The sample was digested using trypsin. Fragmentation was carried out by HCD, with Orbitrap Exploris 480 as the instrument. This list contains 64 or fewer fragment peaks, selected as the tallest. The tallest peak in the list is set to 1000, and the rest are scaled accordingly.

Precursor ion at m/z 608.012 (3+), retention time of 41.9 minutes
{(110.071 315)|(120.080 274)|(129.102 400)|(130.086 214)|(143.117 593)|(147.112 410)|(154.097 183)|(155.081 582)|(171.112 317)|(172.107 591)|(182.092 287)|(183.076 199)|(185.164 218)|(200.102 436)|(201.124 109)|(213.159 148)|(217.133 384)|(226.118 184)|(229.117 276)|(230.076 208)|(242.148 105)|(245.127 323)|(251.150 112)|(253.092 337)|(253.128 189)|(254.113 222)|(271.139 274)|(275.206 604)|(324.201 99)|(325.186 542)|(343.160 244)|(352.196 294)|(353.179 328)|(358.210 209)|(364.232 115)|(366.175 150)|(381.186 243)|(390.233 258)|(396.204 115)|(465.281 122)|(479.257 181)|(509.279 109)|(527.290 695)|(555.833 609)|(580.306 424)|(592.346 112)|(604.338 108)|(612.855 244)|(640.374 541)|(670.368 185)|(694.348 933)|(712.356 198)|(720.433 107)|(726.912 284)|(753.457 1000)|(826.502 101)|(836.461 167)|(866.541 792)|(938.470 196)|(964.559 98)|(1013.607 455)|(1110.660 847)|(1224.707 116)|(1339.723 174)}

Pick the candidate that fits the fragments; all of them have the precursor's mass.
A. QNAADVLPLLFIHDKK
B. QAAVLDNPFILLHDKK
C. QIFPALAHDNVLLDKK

Choice B, QAAVLDNPFILLHDKK. How many b and y ions match? 9 for A, 18 for B and 4 for C.

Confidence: firm, 99%
Peak labels: 147.11 y1; 275.21 y2; 390.23 y3; 527.29 y4; 640.37 y5; 753.46 y6; 866.54 y7; 1013.61 y8; 1110.66 y9; 555.83 y9²⁺; 1224.71 y10; 612.86 y10²⁺; 1339.72 y11; 670.37 y11²⁺; 726.91 y12²⁺; 200.10 b2; 271.14 b3; 712.36 b7; 129.10 y1-H2O; 130.09 y1-NH3; 509.28 y4-H2O; 604.34 y10-NH3²⁺; 182.09 b2-H2O; 183.08 b2-NH3; 253.13 b3-H2O; 254.11 b3-NH3; 352.20 b4-H2O; 353.18 b4-NH3; 465.28 b5-H2O; 580.31 b6-H2O; 694.35 b7-H2O; 938.47 b9-H2O; 172.11 a2; 143.12 int(AV-CO); 171.11 int(AV); 185.16 int(VL-CO); 201.12 int(LD-CO); 213.16 int(VL); 217.13 int(PF-CO); 229.12 int(LD); 230.08 int(DN); 242.15 int(AAV); 245.13 int(PF); 251.15 int(LH); 253.09 int(HD); 343.16 int(LDN); 358.21 int(PFI); 364.23 int(LLH); 366.18 int(LHD); 381.19 int(HDK); 479.26 int(LLHD); 110.07 Imm-H; 120.08 Imm-F